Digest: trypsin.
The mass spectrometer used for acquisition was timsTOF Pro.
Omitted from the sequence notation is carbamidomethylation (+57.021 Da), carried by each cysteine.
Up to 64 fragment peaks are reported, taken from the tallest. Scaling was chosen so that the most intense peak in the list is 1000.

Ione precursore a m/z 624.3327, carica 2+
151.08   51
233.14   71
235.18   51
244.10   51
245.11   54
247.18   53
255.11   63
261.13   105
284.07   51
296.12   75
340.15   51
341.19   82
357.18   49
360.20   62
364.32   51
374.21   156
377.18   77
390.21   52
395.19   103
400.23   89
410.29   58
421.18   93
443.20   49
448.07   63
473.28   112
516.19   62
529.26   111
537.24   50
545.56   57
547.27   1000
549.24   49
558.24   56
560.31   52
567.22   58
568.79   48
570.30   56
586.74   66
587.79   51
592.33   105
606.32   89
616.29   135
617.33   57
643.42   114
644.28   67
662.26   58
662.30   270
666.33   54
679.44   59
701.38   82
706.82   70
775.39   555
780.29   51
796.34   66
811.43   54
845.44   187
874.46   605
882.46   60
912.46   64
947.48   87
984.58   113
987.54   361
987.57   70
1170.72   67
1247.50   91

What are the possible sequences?
LM[+15.9949]IVLDPSESK (high, 99%)

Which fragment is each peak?
261.13 → b2
360.20 → int(M[+15.9949]IV)
374.21 → b3
473.28 → b4
529.26 → y5-H2O
547.27 → y5
592.33 → prec-CH4SO++
662.30 → y6
775.39 → y7
874.46 → y8
987.54 → y9

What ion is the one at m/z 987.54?
It is y9 at m/z 987.54: the last 9 residues (IVLDPSESK), charge 1+.

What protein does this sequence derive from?
Haloacid dehalogenase-like hydrolase, putative (PBANKA_1441100, A0A509AUW8), residues 169 to 179.